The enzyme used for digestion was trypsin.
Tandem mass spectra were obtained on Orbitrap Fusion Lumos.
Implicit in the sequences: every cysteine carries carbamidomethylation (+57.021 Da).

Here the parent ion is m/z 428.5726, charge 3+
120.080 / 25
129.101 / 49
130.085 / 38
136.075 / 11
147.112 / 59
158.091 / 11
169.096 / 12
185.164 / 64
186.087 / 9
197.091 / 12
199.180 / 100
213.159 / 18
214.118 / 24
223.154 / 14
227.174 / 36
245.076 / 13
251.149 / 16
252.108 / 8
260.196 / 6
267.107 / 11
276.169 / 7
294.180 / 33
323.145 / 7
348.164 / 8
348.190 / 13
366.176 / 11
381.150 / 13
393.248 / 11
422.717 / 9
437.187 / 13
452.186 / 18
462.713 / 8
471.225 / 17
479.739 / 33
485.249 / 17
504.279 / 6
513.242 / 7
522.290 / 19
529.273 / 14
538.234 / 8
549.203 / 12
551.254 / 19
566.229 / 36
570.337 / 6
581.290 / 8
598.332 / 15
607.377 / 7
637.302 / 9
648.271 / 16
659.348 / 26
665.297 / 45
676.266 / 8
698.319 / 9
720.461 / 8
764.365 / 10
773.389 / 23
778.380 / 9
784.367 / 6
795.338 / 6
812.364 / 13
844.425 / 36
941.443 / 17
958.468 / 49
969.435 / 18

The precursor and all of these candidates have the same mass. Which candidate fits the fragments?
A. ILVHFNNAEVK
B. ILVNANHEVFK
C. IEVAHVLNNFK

B fits best. b and y ions matched to peaks: 5 for A, 12 for B and 2 for C.

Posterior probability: 99%
Peak labels:
* 120.080 = Imm-F
* 129.101 = y1-18
* 130.085 = y1-17
* 147.112 = y1
* 158.091 = int NA-28
* 185.164 = int LV-28
* 186.087 = int NA
* 199.180 = a2
* 213.159 = int LV
* 214.118 = int VN
* 227.174 = b2
* 252.108 = int NH
* 267.107 = int HE
* 276.169 = y2-18
* 294.180 = y2
* 323.145 = int ANH
* 348.164 = int HEV-18
* 366.176 = int HEV
* 381.150 = int NHE
* 393.248 = y3
* 422.717 = y7(2+)
* 437.187 = int NANH
* 452.186 = int ANHE
* 471.225 = y8-17(2+)
* 479.739 = y8(2+)
* 504.279 = y4-18
* 513.242 = int HEVF
* 522.290 = y4
* 529.273 = y9(2+)
* 659.348 = y5
* 773.389 = y6
* 844.425 = y7
* 941.443 = y8-17
* 958.468 = y8